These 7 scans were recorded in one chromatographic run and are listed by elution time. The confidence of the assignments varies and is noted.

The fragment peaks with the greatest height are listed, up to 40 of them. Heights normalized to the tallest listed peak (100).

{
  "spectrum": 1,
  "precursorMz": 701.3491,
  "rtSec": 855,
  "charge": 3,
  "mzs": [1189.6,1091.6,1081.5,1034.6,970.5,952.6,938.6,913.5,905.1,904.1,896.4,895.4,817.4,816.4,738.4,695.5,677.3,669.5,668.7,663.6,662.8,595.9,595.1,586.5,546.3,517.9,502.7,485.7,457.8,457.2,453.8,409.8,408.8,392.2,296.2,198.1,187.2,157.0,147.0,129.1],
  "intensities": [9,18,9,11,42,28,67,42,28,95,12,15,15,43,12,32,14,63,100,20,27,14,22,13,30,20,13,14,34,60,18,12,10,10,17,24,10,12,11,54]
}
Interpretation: KS(ph)PSRLSPAQGPPQAQSSAK
Match confidence: 0.85
Not ruled out: KSPSRLS(ph)PAQGPPQAQSSAK, 0.10
Localization is not certain.
Elemental formula: C85H145N28O32P
Intensity explained: 75%
Organism: Mus musculus
Identified fragments, taking the likeliest candidate: 668.7: prec-H3PO4³⁺, 904.1: y18²⁺, 938.6: y19-H3PO4²⁺, 457.2: y9²⁺, 129.1: y1-H2O, 816.4: y8, 913.5: y9, 970.5: y10, 695.5: prec-H2O³⁺, 546.3: b11-H3PO4²⁺, 198.1: b2-H3PO4, 595.1: b12-H3PO4²⁺ or b11²⁺, 517.9: b10-H3PO4²⁺, 1091.6: b11-H3PO4, 453.8: b9-H3PO4²⁺, 296.2: b2, 817.4: y8+i, 485.7: y10²⁺, 677.3: y14²⁺, 586.5: b11-H2O²⁺, 502.7: b9²⁺, 738.4: b7-H3PO4, 147.0: y1, 1034.6: b10-H3PO4, 392.2: y4, 408.8: y8²⁺, 1081.5: y11-NH3, 1189.6: b11

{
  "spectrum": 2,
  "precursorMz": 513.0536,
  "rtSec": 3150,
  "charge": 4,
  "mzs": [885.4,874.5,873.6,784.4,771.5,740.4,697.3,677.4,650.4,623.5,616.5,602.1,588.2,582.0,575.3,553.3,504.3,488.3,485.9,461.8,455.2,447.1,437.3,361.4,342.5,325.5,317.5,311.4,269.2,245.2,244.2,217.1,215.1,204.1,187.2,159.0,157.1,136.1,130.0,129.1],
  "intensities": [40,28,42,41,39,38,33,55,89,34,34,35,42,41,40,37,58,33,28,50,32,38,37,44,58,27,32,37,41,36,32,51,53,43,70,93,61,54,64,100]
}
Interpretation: VPVKDLPPFGINSPQALKK selected as M+1
Match confidence: 0.80
Not ruled out: something unlisted, 0.20
Identified fragments: 129.1: y1-H2O, 650.4: y12²⁺, 885.4: y8, 771.5: y7, 602.1: y11²⁺

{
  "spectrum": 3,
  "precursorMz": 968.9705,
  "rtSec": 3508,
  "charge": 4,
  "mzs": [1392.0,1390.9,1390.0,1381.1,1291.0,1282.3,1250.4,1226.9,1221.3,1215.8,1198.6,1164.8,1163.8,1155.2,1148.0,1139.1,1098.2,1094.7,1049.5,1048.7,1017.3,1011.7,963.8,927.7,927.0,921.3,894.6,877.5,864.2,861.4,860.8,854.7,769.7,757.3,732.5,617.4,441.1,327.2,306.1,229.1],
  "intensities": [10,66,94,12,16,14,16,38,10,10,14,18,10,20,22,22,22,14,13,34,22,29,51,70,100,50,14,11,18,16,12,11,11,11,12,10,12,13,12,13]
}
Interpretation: NDPMMSFAAQPTQGSLVNQNLLHHQHQTQGALGGSR selected as M+2
Match confidence: 0.85
Not ruled out: something unlisted, 0.15
Elemental formula: C162H256N54O53S2
Intensity explained: 47%
Organism: Mus musculus
Identified fragments: 927.0: y26³⁺, 1390.0: y26²⁺, 927.7: y17²⁺, 1226.9: y23²⁺, 1048.7: y19²⁺, 1098.2: y20²⁺, 1291.0: y24²⁺, 894.6: y25³⁺ or b8, 327.2: b3, 732.5: y20³⁺, 441.1: b4-NH3, 877.5: b8-NH3, 757.3: y14²⁺, 617.4: y7

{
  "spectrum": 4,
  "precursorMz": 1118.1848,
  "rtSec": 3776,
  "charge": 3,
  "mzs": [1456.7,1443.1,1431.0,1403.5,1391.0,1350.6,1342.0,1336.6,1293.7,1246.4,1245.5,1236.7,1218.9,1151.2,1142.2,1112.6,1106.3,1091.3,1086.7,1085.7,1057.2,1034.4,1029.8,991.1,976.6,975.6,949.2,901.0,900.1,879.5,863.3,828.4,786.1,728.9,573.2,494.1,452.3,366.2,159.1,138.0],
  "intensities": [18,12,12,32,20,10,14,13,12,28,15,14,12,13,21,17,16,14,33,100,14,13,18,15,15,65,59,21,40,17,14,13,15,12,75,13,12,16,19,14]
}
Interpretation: RLSLT(ph)PDPEKGEPPALDPESQGGEAQPPECK
Match confidence: 0.30
Not ruled out: RLS(ph)LTPDPEKGEPPALDPESQGGEAQPPECK, 0.25; something unlisted, 0.45
Localization is not certain.
Identified fragments, taking the likeliest candidate: 1085.7: prec-H3PO4³⁺, 573.2: y5, 975.6: y19²⁺, 949.2: b17²⁺, 900.1: b17-H3PO4²⁺, 1403.5: b12, 1391.0: b26²⁺, 1456.7: y14, 786.1: b15-H3PO4²⁺ or y15²⁺, 1245.5: y24²⁺, 1236.7: y24-H2O²⁺, 1342.0: b26-H3PO4²⁺, 863.3: b7, 828.4: b24-H3PO4³⁺, 728.9: y14²⁺, 452.3: b4-H2O

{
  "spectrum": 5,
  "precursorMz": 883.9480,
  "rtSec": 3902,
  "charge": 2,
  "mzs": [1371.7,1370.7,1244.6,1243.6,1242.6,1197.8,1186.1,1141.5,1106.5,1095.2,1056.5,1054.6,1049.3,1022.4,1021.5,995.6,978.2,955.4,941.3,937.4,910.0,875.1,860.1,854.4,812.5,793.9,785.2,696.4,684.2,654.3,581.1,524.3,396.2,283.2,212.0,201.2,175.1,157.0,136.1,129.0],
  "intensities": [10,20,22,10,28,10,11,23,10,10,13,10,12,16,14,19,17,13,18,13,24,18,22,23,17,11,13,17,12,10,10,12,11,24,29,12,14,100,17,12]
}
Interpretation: NPALQTSLSSLSSSMSR selected as M+1
Match confidence: 0.90
Elemental formula: C71H124N22O28S
Intensity explained: 48%
Organism: Mus musculus
Identified fragments: 157.0: y1-H2O, 212.0: b2, 1242.6: y12, 283.2: b3, 1141.5: y11, 854.4: y8, 1370.7: y13, 941.3: y9, 175.1: y1, 524.3: b5, 396.2: b4, 1054.6: y10, 1371.7: y13+i, 1243.6: y12+i, 654.3: y6

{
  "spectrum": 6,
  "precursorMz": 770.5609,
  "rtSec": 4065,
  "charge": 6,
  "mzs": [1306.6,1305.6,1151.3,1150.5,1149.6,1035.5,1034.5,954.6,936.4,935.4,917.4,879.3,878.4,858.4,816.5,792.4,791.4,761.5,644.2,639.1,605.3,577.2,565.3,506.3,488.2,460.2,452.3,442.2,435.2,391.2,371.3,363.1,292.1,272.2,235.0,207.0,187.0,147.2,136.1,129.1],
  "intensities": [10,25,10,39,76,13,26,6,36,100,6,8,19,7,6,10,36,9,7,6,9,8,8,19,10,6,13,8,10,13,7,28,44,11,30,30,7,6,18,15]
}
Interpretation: no confident match

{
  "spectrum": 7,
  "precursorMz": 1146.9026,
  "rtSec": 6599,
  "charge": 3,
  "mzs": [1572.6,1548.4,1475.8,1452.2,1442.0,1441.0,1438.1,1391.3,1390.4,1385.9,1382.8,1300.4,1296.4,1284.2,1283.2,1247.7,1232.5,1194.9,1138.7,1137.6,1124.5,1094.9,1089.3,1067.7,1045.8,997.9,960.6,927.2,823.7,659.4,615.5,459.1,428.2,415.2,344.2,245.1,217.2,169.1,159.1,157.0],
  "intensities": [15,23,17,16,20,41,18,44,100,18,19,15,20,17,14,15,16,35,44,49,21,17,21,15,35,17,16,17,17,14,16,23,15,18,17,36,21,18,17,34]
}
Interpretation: MIVDVTPYMNPSPFTVSPNTHVSQVFN(deam)LFR
Match confidence: 0.40
Not ruled out: MIVDVTPYMNPSPFTVSPNTHVSQ(deam)VFNLFR, 0.20; MIVDVTPYMNPSPFTVSPNTHVSQVFNLFR selected as M+1, 0.10; MIVDVTPYMN(deam)PSPFTVSPNTHVSQVFNLFR, 0.10; something unlisted, 0.20
Identified fragments, taking the likeliest candidate: 1390.4: y24²⁺, 1137.6: y20²⁺, 1441.0: y25²⁺, 245.1: b2, 1194.9: y21²⁺, 1045.8: b19²⁺ or y18²⁺, 157.0: y1-H2O, 459.1: b4, 1548.4: y27²⁺, 217.2: a2, 1089.3: y19²⁺, 344.2: b3, 997.9: y17²⁺, 1247.7: y10, 659.4: b6

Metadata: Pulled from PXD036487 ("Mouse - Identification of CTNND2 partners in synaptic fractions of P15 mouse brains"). The sample originates from Mus musculus. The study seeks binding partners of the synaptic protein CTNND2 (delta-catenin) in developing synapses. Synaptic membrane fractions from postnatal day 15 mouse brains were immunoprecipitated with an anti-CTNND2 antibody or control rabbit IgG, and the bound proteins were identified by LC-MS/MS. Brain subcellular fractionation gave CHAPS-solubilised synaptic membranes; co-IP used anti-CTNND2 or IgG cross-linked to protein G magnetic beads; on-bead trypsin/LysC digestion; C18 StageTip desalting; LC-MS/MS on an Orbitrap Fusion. Experimental condition: strain: Swiss; material: brain synaptic membrane fraction; time: postnatal day 15. The sample was digested using trypsin. The mass spectrometer used was Orbitrap Fusion, with HCD as the fragmentation method. Fragments were measured at unit resolution, so match them within 0.5 m/z.